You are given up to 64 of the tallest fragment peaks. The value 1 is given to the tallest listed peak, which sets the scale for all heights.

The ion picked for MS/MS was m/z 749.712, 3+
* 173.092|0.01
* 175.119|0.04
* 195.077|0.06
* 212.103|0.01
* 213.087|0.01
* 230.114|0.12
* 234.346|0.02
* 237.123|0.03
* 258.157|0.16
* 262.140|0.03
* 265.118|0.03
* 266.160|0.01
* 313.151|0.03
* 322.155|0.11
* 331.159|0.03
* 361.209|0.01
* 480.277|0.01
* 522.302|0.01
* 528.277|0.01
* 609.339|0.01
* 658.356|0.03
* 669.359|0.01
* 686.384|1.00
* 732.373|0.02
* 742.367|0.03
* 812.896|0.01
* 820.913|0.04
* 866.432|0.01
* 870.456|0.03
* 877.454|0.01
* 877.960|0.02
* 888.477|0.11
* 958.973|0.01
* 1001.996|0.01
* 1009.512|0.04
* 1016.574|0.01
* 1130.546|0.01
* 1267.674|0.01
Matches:
1. TQTYIC[Carbamidomethyl]NVNHKPSNTKVDK - 99%
Modifications: carbamidomethylation on C6
Molecular formula: C95H155N29O32S
Theoretical neutral mass: 2246.1114 Da
Intensity explained: 71%
Backbone bonds with an ion: 9 of 18
Fragment assignments:
y2: 262.140
y3: 361.209
y8: 888.477
y9: 1016.574
y11: 1267.674
y14^2: 820.913
y15^2: 877.454
y17^2: 1009.512
b2: 230.114
b3: 331.159
y6-H2O: 686.384
b2-H2O: 212.103
b2-NH3: 213.087
b3-H2O: 313.151
internal-TY-CO: 237.123
internal-TY: 265.118
internal-HK: 266.160
internal-PSNTK: 528.277
y15^2 M+1: 877.960

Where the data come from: Sampled organism(s): Homo sapiens. Conditions of this sample: material: lung tissue; clinical group: lung squamous cell carcinoma tumor; method: label-free LC-MS/MS, Q Exactive, basic reversed-phase fractionation; fraction: bRPLC fraction 11. The data were collected using HCD fragmentation.